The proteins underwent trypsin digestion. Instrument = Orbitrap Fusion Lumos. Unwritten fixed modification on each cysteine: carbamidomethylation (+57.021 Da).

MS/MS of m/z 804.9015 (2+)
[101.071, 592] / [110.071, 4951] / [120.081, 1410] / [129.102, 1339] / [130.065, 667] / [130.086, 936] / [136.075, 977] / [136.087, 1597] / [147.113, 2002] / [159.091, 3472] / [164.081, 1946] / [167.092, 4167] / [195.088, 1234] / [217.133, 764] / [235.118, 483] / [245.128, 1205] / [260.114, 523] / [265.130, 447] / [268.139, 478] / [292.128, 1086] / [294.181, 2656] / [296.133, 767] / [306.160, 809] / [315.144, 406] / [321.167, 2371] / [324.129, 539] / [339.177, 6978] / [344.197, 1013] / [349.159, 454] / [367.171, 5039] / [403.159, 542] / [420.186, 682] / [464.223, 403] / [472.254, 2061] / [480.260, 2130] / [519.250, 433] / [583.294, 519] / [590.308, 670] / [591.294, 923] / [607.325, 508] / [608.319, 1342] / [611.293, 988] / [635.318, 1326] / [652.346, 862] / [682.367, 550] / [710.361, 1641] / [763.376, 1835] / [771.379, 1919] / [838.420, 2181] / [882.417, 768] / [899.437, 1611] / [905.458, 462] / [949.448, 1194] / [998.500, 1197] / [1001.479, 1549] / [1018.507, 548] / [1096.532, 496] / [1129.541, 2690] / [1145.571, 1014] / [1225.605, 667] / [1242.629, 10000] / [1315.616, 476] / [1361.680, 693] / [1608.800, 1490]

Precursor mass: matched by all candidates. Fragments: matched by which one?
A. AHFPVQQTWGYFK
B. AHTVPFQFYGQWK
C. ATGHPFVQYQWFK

Option C.

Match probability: 0.99
Peaks accounted for: 101.071 is imm. Q, 110.071 is imm. H, 120.081 is imm. F, 129.102 is y1-18, 130.086 is y1-17, 136.075 is imm. Y, 147.113 is y1, 159.091 is imm. W, 167.092 is int GH-28, 195.088 is int GH, 217.133 is int PF-28, 235.118 is int HP, 245.128 is int PF, 292.128 is int QY, 294.181 is y2, 296.133 is int TGH, 315.144 is int QW, 339.177 is a4, 344.197 is int PFV, 349.159 is b4-18, 367.171 is b4, 420.186 is int QYQ, 464.223 is b5, 472.254 is int PFVQ, 480.260 is y3, 583.294 is a6, 590.308 is y4-18, 591.294 is y4-17, 608.319 is y4, 611.293 is b6, 635.318 is int PFVQY, 682.367 is a7, 710.361 is b7, 763.376 is int PFVQYQ, 771.379 is y5, 838.420 is b8, 882.417 is y6-17, 899.437 is y6, 998.500 is y7, 1001.479 is b9, 1129.541 is b10, 1145.571 is y8, 1225.605 is y9-17, 1242.629 is y9, 1315.616 is b11, 1608.800 is parent